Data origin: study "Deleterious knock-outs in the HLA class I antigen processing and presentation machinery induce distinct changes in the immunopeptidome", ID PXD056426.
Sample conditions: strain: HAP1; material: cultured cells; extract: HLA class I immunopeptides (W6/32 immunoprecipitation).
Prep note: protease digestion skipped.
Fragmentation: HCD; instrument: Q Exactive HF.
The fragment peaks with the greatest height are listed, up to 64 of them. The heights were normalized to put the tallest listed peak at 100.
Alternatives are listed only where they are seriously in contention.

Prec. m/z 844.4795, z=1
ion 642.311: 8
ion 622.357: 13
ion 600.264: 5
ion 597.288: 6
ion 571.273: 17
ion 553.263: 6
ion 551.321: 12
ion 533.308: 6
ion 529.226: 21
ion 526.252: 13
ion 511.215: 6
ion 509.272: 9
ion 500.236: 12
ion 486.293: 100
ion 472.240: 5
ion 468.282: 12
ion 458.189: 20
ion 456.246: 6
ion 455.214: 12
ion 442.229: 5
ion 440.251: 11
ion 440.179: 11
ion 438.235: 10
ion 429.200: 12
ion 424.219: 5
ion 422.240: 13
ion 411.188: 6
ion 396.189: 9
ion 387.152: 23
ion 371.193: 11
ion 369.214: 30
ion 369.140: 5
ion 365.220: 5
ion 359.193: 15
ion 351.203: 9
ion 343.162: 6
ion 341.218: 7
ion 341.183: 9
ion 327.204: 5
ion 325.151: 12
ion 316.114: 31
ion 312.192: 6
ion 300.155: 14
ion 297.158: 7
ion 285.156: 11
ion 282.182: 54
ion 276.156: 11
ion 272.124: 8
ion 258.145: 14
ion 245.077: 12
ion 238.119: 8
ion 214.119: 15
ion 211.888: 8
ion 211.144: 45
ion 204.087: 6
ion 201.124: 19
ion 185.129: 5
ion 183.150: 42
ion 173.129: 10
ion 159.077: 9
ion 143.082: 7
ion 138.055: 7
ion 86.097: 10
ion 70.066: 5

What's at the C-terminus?
Valine, i.e. V.

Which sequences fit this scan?
1. TVGTPIASV (prob. 95%)

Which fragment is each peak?
immonium P (70.066), immonium L/I (86.097), a2 (173.129), b2 (201.124), b3 (258.145), y3 (276.156), int. PIA (282.182), int. TPI (312.192), b4-H2O (341.183), b4 (359.193), int. GTPI (369.214), b5-H2O (438.235), b5 (456.246), y5-H2O (468.282), y5 (486.293), b6-H2O (551.321), b7-H2O (622.357)

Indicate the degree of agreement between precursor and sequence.
Error +2.4 ppm vs. calculated m/z 844.4775.